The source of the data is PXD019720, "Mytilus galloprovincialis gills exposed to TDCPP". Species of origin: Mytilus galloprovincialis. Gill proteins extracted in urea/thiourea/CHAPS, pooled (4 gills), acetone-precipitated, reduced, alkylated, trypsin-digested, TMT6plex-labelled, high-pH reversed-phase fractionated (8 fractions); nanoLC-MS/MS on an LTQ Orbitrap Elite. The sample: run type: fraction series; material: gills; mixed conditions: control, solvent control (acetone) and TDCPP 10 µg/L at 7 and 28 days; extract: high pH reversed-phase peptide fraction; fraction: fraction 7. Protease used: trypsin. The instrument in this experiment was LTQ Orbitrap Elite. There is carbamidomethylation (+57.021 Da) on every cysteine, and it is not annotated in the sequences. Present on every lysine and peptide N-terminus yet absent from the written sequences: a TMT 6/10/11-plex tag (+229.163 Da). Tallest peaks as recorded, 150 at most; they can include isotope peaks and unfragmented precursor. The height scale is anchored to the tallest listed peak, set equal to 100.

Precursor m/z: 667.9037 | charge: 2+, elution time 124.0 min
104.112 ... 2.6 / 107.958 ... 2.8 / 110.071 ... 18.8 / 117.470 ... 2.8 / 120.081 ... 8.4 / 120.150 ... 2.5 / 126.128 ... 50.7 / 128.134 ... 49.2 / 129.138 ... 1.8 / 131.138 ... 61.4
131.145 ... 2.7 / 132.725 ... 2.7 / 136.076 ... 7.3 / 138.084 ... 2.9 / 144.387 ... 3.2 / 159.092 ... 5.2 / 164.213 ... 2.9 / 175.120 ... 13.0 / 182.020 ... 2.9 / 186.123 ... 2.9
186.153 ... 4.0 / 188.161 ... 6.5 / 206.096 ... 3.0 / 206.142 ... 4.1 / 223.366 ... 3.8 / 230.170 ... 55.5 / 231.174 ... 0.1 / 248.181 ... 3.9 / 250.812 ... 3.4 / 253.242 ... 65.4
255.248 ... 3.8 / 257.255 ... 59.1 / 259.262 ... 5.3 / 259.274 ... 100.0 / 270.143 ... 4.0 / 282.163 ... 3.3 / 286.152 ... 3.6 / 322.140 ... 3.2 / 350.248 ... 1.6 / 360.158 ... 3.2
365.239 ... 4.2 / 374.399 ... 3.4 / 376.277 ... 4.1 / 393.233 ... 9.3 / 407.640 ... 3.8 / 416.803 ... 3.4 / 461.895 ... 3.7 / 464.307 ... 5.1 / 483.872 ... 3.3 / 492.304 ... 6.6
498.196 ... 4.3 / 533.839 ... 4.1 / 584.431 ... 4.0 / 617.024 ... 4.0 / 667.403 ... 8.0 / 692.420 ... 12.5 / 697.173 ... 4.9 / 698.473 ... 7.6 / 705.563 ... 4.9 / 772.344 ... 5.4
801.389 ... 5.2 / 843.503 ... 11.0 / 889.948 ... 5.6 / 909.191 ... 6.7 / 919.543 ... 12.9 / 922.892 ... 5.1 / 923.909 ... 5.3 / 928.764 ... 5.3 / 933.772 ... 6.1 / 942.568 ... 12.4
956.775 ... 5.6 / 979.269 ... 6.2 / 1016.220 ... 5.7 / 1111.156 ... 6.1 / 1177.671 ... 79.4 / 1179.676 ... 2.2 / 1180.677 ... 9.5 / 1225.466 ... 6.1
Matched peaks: 175.12 (y1), 843.50 (y8), 942.57 (y9), 393.23 (b1), 492.30 (b2), 692.42 (b4), 919.54 (b7), 286.15 (y2-17), 365.24 (a1), 464.31 (a2), 136.08 (immonium Y), 230.17 (intact tag), 126.13 (tag reporter), 128.13 (tag reporter), 129.14 (tag reporter), 131.14 (tag reporter), 131.15 (tag reporter), 231.17 (intact tag M+1)
Sequence: YVISVAGIQR
Estimated probability: 0.90
Modified residues: only the fixed ones; Precursor error: +0.6 ppm; Intensity explained: 36%; Bond coverage: 5 of 9; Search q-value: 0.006; Species: Mytilus galloprovincialis; Neutral mass: 1333.793 Da